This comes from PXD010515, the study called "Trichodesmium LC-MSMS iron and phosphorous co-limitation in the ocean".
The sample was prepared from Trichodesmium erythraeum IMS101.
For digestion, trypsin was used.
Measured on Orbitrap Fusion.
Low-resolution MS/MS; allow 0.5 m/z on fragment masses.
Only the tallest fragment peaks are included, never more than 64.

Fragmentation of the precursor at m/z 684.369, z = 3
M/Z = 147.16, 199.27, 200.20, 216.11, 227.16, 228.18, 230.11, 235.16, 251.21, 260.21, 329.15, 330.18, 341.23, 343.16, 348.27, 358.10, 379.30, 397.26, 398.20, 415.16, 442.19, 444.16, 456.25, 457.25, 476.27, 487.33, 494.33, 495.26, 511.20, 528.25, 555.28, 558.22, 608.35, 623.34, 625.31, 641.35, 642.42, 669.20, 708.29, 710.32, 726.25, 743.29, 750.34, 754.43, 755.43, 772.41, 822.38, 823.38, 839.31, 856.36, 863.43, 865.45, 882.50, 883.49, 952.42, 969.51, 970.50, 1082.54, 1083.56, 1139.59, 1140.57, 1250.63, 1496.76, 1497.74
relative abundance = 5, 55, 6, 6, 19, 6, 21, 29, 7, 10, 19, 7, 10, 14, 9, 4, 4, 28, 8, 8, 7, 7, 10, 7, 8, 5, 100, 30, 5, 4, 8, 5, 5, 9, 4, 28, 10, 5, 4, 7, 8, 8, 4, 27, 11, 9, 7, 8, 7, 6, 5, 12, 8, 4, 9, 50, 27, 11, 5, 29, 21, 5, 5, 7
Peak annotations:
147.16	y(1)+
199.27	y(3)++ or a(2)+
227.16	b(2)+
260.21	y(2)+
341.23	b(3)+
379.30	y(3)-H2O+
397.26	y(3)+
398.20	y(3)+ iso1
456.25	b(4)+
476.27	y(4)-H2O+ or b(9)-H2O++
494.33	y(4)+
495.26	y(4)+ iso1
555.28	b(5)+
623.34	y(5)-H2O+
625.31	y(11)-H2O++
641.35	y(5)+
642.42	y(5)+ iso1
754.43	y(6)+
755.43	y(6)+ iso1
865.45	y(7)-NH3+
882.50	y(7)+
883.49	y(7)+ iso1
952.42	b(9)-NH3+ or y(8)-NH3+
1082.54	b(10)+ or y(9)+
1139.59	y(10)+
1140.57	y(10)+ iso1
1250.63	y(11)-NH3+
1496.76	y(13)+
Sequences that fit:
1) ILNDVDNQGLSQLFPHLK | very strong
PTMs: none | Cleavages seen: 12 of 17 | Protein match: glutamate synthase (ferredoxin) (Tery_0466, Q119A1) | Position in protein: 941-958 | Species: Trichodesmium erythraeum